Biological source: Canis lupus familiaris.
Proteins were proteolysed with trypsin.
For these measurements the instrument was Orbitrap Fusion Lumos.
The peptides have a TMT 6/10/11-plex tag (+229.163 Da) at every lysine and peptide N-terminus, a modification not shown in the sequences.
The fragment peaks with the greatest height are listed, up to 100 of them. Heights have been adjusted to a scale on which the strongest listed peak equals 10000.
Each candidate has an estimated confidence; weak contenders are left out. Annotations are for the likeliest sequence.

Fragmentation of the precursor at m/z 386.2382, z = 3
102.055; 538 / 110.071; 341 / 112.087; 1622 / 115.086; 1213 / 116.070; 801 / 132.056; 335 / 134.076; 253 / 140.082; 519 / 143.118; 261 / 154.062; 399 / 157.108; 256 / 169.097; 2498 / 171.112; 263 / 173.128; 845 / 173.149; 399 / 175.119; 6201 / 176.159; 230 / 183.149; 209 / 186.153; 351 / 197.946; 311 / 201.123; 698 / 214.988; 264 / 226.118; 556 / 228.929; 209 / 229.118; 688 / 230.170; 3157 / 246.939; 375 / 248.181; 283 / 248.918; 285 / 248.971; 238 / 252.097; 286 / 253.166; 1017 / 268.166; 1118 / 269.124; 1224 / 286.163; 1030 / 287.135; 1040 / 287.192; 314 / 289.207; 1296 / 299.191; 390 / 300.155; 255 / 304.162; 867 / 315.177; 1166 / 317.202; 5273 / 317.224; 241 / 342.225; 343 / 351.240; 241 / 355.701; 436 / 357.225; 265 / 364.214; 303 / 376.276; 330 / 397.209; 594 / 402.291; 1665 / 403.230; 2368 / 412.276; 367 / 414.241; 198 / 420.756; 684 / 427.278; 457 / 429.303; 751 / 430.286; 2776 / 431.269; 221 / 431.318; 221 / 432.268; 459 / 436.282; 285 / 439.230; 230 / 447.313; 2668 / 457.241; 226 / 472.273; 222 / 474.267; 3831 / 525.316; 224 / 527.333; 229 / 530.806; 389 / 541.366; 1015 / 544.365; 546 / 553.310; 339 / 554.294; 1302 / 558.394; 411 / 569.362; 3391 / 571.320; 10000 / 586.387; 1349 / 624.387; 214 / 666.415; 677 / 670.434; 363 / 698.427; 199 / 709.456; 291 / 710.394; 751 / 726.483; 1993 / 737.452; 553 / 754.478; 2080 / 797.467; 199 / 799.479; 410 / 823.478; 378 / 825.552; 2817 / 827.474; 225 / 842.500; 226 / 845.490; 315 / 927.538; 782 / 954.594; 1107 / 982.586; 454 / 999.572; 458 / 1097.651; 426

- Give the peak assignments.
  175.12 -> y1 +R; 304.16 -> y2 +E; 403.23 -> y3 +V; 474.27 -> y4 +A; 571.32 -> y5 +P; 286.16 -> y5²⁺; 364.21 -> y6²⁺ +R; 420.76 -> y7²⁺ +L; 317.20 -> b1 +S; 430.29 -> b2 +L; 586.39 -> b3 +R; 342.23 -> b4²⁺ +P; 754.48 -> b5 +A; 427.28 -> b6²⁺ +V; 982.59 -> b7 +E; 157.11 -> y1-H2O; 287.14 -> y2-NH3; 457.24 -> y4-NH3; 553.31 -> y5-H2O; 554.29 -> y5-NH3; 710.39 -> y6-NH3; 355.70 -> y6-NH3²⁺; 823.48 -> y7-NH3; 412.28 -> b2-H2O; 569.36 -> b3-NH3; 666.42 -> b4-NH3; 737.45 -> b5-NH3; 289.21 -> a1; 402.29 -> a2; 558.39 -> a3; 726.48 -> a5; 954.59 -> a7; 143.12 -> internal AV-CO; 169.10 -> internal PA; 171.11 -> internal AV; 201.12 -> internal VE-CO; 229.12 -> internal VE; 268.17 -> internal PAV; 300.16 -> internal AVE; 397.21 -> internal PAVE; 102.06 -> imm(E); 112.09 -> imm(R-NH3); 230.17 -> whole tag

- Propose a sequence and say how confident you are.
  SLRPAVER
Certainty: near certain, 99%

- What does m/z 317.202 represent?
  Ion: b1. m/z: 317.202. Corresponds to the first residue (S), charge 1+.